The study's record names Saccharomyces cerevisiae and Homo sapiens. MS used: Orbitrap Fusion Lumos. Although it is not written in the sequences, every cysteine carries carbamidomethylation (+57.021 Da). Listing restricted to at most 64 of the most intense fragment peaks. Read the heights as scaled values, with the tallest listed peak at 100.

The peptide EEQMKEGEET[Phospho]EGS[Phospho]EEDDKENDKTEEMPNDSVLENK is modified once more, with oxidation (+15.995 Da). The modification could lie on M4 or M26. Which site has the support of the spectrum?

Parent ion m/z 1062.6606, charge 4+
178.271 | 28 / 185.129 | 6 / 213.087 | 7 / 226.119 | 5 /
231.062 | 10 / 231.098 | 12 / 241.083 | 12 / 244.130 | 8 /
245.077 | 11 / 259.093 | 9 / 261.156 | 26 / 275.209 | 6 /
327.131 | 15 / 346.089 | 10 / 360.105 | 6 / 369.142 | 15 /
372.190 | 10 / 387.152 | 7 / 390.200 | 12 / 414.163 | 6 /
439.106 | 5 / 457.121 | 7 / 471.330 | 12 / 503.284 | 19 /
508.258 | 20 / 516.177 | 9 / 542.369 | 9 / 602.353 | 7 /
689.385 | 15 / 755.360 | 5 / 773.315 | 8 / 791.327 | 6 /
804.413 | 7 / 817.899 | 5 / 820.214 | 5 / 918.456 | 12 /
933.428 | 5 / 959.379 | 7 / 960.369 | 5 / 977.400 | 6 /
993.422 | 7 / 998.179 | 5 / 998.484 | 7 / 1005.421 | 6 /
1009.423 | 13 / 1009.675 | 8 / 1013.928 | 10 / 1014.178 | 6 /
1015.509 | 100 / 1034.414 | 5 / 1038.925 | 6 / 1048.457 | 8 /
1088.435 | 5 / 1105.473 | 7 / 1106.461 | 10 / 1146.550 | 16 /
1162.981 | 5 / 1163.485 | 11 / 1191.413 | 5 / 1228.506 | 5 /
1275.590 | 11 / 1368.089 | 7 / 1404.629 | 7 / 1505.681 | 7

The site that agrees with y10 at 1146.550, y11 at 1275.590 and y13 at 1505.681 is M4 and not M26. M4 is the modified position, so the peptide reads EEQM[Oxidation]KEGEET[Phospho]EGS[Phospho]EEDDKENDKTEEMPNDSVLENK.

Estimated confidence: 90%
Alternative assignments: EEQM[Oxidation]KEGEETEGS[Phospho]EEDDKENDKT[Phospho]EEMPNDSVLENK (prob. 5%)
Annotation, assuming the first: 1015.509 = y9, 261.156 = y2, 508.258 = y9^2, 503.284 = y4, 1146.550 = y10, 369.142 = b3-18, 327.131 = internal PND, 689.385 = y6, 241.083 = b2-18, 231.098 = a2, 918.456 = y8, 390.200 = y3, 1275.590 = y11, 245.077 = internal ED, 231.062 = internal DD, 372.190 = y3-18, 259.093 = b2, 516.177 = b4-18, 773.315 = b6-18, 244.130 = y2-17, 1505.681 = y13, 1404.629 = y12, 804.413 = y7, 959.379 = b8-18, 602.353 = y5, 387.152 = b3, 998.484 = y9-17, 977.400 = b8, 414.163 = internal PNDS, 791.327 = b6, 360.105 = internal EDD, 960.369 = b8-17